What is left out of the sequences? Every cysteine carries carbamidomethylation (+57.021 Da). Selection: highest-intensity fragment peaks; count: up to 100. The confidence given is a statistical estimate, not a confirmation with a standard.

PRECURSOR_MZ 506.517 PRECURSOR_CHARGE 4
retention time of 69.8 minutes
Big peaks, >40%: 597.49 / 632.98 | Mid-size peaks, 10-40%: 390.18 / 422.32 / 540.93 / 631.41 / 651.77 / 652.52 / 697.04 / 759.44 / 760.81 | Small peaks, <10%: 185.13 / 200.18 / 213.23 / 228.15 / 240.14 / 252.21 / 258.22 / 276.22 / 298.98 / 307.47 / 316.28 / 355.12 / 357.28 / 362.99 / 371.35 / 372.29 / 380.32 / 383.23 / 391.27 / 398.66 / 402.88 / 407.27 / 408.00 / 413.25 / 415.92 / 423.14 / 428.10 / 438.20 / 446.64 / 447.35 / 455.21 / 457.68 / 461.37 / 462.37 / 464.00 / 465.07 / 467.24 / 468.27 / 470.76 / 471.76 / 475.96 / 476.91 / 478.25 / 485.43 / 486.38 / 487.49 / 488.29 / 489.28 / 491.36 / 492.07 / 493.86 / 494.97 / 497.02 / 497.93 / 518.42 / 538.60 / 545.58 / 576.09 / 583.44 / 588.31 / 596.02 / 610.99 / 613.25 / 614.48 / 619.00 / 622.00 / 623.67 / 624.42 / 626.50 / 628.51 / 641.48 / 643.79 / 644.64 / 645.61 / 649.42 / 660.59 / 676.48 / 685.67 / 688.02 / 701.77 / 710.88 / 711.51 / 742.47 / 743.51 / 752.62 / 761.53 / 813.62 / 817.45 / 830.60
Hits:
#1 TKHNLEIDELAQQLNEK, firm
Calculated mass: 2022.0382 Da
Matched intensity: 57%
Cleavages seen: 7 of 16
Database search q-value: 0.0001
From protein: Uncharacterized protein (NWMN_0365, A0A0H3K6X7)
Residues: 11-27
Taxon: Staphylococcus aureus
Observed mass: 2022.039 Da
Order taken from the database: K2-E9, N15-K17
Identified fragments: y_2-H2O at 258.22, y_6²⁺ at 380.32, y_3 at 390.18, y_3 13C at 391.27, b_11³⁺ at 422.32, b_9²⁺ at 540.93, b_14³⁺ at 545.58, b_10²⁺ at 597.49, y_5 at 631.41, b_11²⁺ at 632.98, y_16³⁺ at 641.48, b_12²⁺ at 697.04, y_6 at 759.44, b_13²⁺ at 760.81

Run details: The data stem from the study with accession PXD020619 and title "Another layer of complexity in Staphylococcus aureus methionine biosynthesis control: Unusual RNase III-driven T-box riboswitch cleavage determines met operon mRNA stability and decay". Taxonomy: Staphylococcus aureus subsp. aureus str. Newman. Recorded for this sample: strain: Newman; material: cells; medium: chemically defined medium without methionine; treatment: methionine addition after methionine deprivation; dose: 10 mM methionine; time: 240 min after methionine addition; method: Orbitrap Elite, label-free. Protease: trypsin. The experiment used CID for fragmentation. MS2 resolution: low (0.5 m/z tolerance).